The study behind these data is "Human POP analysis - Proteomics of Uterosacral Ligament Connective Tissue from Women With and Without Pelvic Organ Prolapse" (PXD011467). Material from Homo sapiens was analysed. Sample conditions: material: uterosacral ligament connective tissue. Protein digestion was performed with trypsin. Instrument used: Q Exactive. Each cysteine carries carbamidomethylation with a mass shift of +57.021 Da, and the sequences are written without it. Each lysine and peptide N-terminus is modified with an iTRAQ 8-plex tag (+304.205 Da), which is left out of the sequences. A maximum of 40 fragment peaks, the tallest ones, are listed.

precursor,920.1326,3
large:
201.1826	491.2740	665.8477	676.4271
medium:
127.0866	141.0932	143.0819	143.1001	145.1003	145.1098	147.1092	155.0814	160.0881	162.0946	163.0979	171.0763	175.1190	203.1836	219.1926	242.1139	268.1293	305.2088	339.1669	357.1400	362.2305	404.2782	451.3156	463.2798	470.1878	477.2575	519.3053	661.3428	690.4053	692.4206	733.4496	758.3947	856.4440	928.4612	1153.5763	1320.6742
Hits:
  GEP(ox)GPP(ox)GPAGFAGPP(ox)GADGQP(ox)GAK [very low]
  GEP(ox)GPP(ox)GPAGFAGP(ox)P(ox)GADGQPGAK [very low]
Annotated peaks for the first candidate: y1 = 451.3156; y4 = 692.4206; y11++ = 665.8477; b1 = 362.2305; b2 = 491.2740; b4 = 661.3428; b5 = 758.3947; b7 = 928.4612; b10 = 1153.5763; a2 = 463.2798; int(P(ox)GA) = 242.1139; int(P(ox)GP) = 268.1293; int(P(ox)GPA) = 339.1669; int(P(ox)GAD) = 357.1400; intact tag = 305.2088